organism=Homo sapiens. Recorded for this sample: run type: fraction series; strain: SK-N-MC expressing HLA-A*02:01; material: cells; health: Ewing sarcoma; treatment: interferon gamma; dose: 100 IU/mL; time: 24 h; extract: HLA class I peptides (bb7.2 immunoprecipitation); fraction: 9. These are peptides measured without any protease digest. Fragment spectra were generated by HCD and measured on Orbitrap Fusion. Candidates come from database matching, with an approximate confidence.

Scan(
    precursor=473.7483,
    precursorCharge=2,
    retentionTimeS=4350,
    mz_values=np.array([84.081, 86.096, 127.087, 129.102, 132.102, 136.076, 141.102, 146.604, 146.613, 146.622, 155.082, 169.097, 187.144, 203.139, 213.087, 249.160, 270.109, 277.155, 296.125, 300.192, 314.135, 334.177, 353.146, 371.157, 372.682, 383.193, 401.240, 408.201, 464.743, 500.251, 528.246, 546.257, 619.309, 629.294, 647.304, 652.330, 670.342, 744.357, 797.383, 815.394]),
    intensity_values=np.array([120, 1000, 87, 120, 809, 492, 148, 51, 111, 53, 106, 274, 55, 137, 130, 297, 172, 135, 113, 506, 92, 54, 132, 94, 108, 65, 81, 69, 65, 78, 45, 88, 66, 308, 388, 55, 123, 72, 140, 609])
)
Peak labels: 86.10 (immonium L/I); 132.10 (y1); 815.39 (b8); 300.19 (y3); 136.08 (immonium Y); 647.30 (b6); 629.29 (b6-H2O); 249.16 (a2); 169.10 (internal-PA); 270.11 (internal-GPD); 141.10 (internal-PA-CO); 797.38 (b8-H2O); 203.14 (y2); 277.16 (b2); 213.09 (internal-PD); 670.34 (y7); 296.13 (internal-PDT-H2O); 155.08 (internal-GP); 371.16 (internal-GPDT); 314.14 (internal-PDT); 546.26 (b5); 127.09 (internal-GP-CO); 401.24 (y4); 744.36 (b7); 619.31 (a6); 464.74 (precursor-H2O^2); 383.19 (internal-LGPD); 652.33 (y7-H2O); 334.18 (b3); 528.25 (b5-H2O)
Best hit: YLGPDTPAL
Conf.: more likely than not, 75%
Could also be: YIGPDTPAL [less likely, 20%]